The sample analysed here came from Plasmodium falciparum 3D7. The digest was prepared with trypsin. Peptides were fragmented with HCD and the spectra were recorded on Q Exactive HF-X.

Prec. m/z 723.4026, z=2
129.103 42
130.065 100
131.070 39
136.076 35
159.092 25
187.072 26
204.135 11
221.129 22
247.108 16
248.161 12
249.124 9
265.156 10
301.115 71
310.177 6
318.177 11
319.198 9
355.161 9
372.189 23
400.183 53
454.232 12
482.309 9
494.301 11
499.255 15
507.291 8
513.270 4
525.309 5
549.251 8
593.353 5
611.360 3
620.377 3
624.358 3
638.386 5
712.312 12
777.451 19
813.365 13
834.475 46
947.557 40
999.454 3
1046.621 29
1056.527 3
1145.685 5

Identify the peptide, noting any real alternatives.
DANVVIGPSVAIYK (almost certain)

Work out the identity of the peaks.
310.177  y2
494.301  y4
777.451  y7
834.475  y8
947.557  y9
1046.621  y10
1145.685  y11
187.072  b2
301.115  b3
400.183  b4
499.255  b5
129.103  y1-H2O
372.189  a4
136.076  immonium Y

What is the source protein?
Dihydrofolate synthase/folylpolyglutamate synthase (PF3D7_1324800, Q8IE69), residues 244 to 257.

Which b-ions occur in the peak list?
b2, b3, b4 and b5.

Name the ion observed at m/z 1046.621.
m/z: 1046.621 | Ion: y10 | Description: the last 10 residues (VIGPSVAIYK), charge 1+

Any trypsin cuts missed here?
No site was missed.